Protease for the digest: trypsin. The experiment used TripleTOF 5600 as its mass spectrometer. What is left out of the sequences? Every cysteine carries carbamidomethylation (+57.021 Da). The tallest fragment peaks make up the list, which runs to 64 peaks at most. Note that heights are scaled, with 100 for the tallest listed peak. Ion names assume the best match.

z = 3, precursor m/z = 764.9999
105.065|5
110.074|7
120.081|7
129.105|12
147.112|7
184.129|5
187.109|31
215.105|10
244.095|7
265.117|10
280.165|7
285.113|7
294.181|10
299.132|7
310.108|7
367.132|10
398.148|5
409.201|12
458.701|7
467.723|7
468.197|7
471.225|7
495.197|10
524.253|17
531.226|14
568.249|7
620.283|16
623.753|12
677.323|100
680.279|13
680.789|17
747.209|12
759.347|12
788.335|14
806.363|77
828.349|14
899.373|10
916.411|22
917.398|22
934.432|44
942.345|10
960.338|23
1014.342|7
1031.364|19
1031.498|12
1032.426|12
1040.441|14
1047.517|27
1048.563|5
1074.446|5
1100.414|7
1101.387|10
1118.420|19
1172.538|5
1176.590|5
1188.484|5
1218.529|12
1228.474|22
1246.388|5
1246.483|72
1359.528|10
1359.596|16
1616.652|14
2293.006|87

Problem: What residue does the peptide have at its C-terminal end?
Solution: Lysine (K).

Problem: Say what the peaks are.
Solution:
m/z 147.112: y1+
m/z 294.181: y2+
m/z 409.201: y3+
m/z 677.323: y6+
m/z 806.363: y7+
m/z 934.432: y8+
m/z 467.723: y8++
m/z 1047.517: y9+
m/z 524.253: y9++
m/z 215.105: b2+
m/z 960.338: b8+
m/z 1118.420: b10+
m/z 1246.483: b11+
m/z 623.753: b11++
m/z 680.279: b12++
m/z 1616.652: b14+
m/z 916.411: y8-H2O+
m/z 917.398: y8-NH3+
m/z 942.345: b8-H2O+
m/z 1100.414: b10-H2O+
m/z 1101.387: b10-NH3+
m/z 1228.474: b11-H2O+
m/z 828.349: b15-H2O++
m/z 187.109: a2+
m/z 120.081: immonium F

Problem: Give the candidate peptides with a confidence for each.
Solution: DVDDERDDASQIQEGPNDFK [99%]